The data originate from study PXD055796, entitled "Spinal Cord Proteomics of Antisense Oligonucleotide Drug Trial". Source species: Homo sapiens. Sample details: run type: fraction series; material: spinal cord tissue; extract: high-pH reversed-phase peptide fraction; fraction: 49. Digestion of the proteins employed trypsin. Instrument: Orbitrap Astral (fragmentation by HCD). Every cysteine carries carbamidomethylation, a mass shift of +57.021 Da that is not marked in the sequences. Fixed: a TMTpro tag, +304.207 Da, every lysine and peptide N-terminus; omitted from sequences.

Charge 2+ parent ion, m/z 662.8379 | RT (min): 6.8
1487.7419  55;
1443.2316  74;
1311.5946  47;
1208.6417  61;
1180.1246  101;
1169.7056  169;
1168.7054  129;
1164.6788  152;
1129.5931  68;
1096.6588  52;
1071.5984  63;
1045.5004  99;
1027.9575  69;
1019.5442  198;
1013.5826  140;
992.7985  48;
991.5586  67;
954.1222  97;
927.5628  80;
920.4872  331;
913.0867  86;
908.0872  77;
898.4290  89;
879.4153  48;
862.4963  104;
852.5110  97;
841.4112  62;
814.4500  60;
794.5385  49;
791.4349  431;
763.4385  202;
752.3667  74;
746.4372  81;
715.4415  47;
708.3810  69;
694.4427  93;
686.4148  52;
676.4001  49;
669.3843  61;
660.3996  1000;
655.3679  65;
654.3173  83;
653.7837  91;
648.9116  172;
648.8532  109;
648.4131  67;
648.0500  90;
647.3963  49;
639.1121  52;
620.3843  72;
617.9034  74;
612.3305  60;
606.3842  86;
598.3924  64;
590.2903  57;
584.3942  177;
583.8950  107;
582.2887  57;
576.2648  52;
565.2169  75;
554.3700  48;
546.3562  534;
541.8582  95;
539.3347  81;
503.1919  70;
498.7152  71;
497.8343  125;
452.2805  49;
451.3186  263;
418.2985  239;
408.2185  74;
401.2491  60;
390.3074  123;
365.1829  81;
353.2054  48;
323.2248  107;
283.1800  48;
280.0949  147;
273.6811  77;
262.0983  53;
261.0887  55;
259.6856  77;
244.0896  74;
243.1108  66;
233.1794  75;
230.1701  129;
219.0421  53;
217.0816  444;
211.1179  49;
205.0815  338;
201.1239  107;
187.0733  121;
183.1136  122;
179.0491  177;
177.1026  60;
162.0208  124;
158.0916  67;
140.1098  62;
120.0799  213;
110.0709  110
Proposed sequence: LQNMEVTDA
Assignment confidence: 99%
Modifications: only the fixed ones
Elemental formula: C49[13C]7H94N12[15N]2O20S
Calculated monoisotopic mass: 1323.6665 Da
Error: -4.0 ppm
Share of listed intensity explained: 30%
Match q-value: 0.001
Source protein: Serine--tRNA ligase, cytoplasmic (SARS1, P49591)
Precursor neutral mass: 1323.661 Da
Labelled peaks:
* 205.08 = y2
* 418.30 = b1
* 546.36 = b2
* 660.40 = b3
* 791.43 = b4
* 920.49 = b5
* 1019.54 = b6
* 187.07 = y2-18
* 390.31 = a1
* 991.56 = a6
* 503.19 = internal-QNME